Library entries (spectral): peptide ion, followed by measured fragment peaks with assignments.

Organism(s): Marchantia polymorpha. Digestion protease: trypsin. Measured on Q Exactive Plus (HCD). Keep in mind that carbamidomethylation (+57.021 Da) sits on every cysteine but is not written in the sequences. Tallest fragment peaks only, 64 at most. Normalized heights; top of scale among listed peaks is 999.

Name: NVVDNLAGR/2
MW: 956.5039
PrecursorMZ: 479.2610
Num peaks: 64
120.080 21
127.087 49
129.102 20
136.076 31
141.102 112
147.113 18
169.097 148
171.113 55
171.149 27 int(VV-28)
175.119 59 y1
181.096 19
183.149 94
186.123 999 a2
187.108 26 int(VD-28)
198.087 16
199.108 77
199.143 13 int(VV)
211.144 57
214.099 20
214.118 344 b2
215.102 21 int(VD)
216.098 16
232.140 32 y2
266.649 36
286.151 17 y3-17
295.139 38
303.176 59 y3
306.645 13
313.150 36
313.186 49 b3
329.146 18 int(VDN)
390.722 109
409.213 14
413.717 25
414.206 19
416.258 29 y4
422.720 311
426.233 21
438.747 17
447.261 51
456.752 15
468.292 95
470.257 15 precursor-18^2
513.278 24 y5-17
530.304 214 y5
532.290 166
582.335 67
583.331 14
628.306 18 y6-17
645.330 400 y6
683.381 128
694.354 17
726.382 17 b7
727.376 19 y7-17
744.399 929 y7
744.513 13
747.378 164
754.372 14
757.358 28
758.350 30
780.434 72
843.462 16 y8
844.432 60
853.449 137
Confidence in the match: 0.99

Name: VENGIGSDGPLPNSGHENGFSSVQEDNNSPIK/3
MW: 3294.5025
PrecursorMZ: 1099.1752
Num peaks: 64
125.446 67
129.102 44 y1-18
147.112 44 y1
172.071 125 int(NG)
201.123 156 a2
229.118 226 b2
257.160 55
285.155 194 int(NGI)
301.113 59 int(ENG)
329.108 132
343.161 81 b3
357.249 156 y3
369.175 71
384.221 50
397.170 80
400.182 329 b4
414.197 75 int(ENGI)
444.280 67 y4
468.242 128
485.270 183 a5
496.241 52 b5-17
513.267 120 b5
527.248 44
672.365 127 y6
772.343 54 b8
787.391 49 y7
916.433 95 y8
928.745 43
979.932 47
1023.447 72
1023.969 42
1044.494 221 y9
1093.156 43
1119.985 64
1120.493 205 y21-17^2
1129.006 999 y21^2
1143.554 82 y10
1185.524 58
1230.592 105 y11
1231.611 45
1234.075 161 y23^2
1235.052 58
1253.587 46 y24-18^2
1254.060 80 y24-17^2
1262.588 522 y24^2
1311.573 64 y25-17^2
1317.633 159 y12
1318.617 74
1320.103 190 y25^2
1355.095 62 y26-17^2
1363.610 163 y26^2
1364.579 60
1374.605 51
1383.125 107 y27-18^2
1383.612 247 y27-17^2
1384.095 124
1392.107 732
1448.637 72
1477.177 105 y29^2
1477.635 102
1521.681 67
1534.168 72
1635.718 55
1764.776 47
Confidence in the match: 0.99

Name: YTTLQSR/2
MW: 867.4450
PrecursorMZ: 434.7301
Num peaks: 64
101.071 98 Q immonium
102.055 34
110.072 75
112.087 40 R-17 immonium
119.049 37
120.081 125
129.066 98
129.102 170
130.087 67
136.075 999 Y immonium
141.065 34
147.112 104
149.024 54
152.071 42
158.093 66 y1-17
159.077 35
171.149 60
173.092 35
175.087 30
175.119 294 y1
183.112 38
185.092 34
187.144 49 int(TL-28)
189.088 39
192.101 368
200.139 36
201.099 31
202.086 41
215.139 40 int(TL)
219.113 42
228.135 42
232.141 38
237.123 376 a2
245.122 86 y2-17
246.156 34
247.106 84 b2-18
262.152 62 y2
265.118 113 b2
317.195 46
335.187 210
348.158 55 b3-18
369.682 33
373.184 34 y3-17
388.231 69
390.208 209 y3
395.186 33
395.679 32
404.189 72
414.210 34
416.225 68
417.214 82
425.202 39
454.199 37
475.199 33
475.264 135
503.292 188 y4
571.283 31
586.333 31 y5-18
604.340 806 y5
661.365 31
669.364 81
687.382 39 y6-18
705.388 332 y6
715.375 61
Confidence in the match: 0.99